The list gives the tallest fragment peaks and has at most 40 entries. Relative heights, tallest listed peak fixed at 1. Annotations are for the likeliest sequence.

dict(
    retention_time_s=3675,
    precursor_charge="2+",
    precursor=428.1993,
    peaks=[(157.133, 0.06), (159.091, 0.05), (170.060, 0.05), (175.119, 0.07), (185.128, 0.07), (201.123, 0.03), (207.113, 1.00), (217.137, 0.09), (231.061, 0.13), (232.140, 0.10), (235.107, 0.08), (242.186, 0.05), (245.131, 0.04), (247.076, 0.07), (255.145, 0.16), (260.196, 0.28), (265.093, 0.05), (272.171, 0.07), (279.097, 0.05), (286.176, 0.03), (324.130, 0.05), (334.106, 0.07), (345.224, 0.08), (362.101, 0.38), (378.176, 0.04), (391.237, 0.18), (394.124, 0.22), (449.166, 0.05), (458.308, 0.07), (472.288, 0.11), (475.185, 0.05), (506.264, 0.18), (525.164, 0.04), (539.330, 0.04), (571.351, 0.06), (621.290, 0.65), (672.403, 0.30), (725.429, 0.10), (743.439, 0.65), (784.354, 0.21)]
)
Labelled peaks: {"y2": 260.196, "y3": 391.237, "y4": 506.264, "y5": 621.290, "y6": 784.354, "b2": 235.107, "y2-18": 242.186, "a2": 207.113, "internal-ML-28": 217.137, "internal-DD": 231.061, "internal-ML": 245.131, "internal-DM": 247.076, "internal-YD": 279.097, "internal-DDM": 362.101, "internal-YDD": 394.124, "internal-DDML": 475.185, "internal-YDDM": 525.164}
Possible sequences: {"AYDDMLK": 0.99}
Modifications: none | Elemental formula: C37H58N8O13S | Monoisotopic mass: 854.3844 Da | Error: -0.4 ppm | Matched intensity: 61% | Taxon: Ruegeria pomeroyi | Order taken from the database: L6-K7

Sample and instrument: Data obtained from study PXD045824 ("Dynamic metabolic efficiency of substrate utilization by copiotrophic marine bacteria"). Species listed for the study: Alteromonas macleodii and Ruegeria pomeroyi DSS-3. Sample conditions: strain: DSS-3; material: cells; medium: acetate. Proteolytic enzyme: trypsin. Instrument used: Orbitrap Fusion.